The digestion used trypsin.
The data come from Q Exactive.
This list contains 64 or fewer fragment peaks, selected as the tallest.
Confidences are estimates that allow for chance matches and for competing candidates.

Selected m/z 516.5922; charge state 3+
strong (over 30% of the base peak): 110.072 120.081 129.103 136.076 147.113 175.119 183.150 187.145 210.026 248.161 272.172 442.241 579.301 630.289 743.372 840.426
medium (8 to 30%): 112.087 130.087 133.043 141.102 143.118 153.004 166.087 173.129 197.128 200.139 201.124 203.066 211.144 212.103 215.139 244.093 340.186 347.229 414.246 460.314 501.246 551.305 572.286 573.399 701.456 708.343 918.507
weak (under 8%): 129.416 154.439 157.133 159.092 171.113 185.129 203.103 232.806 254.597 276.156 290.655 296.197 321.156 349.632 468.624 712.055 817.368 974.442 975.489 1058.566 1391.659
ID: DRGLHEPLEYYR
Confidence: 99%
Modified residues: none
Chemical formula: C69H102N20O21
Calculated monoisotopic mass: 1546.7528 Da
Mass error: +1.2 ppm
Intensity explained: 38%
Bonds covered: 7 of 11
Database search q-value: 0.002
Residues the ladder does not order: D1-L4
Peaks accounted for:
- 110.072: Imm-H
- 112.087: Imm-R-NH3
- 136.076: Imm-Y
- 175.119: y1+
- 321.156: y2-NH3+
- 340.186: internal EPL
- 414.246: a4+
- 442.241: b4+
- 501.246: y3+
- 551.305: a5+
- 579.301: b5+
- 630.289: y4+
- 708.343: b6+
- 743.372: y5+
- 840.426: y6+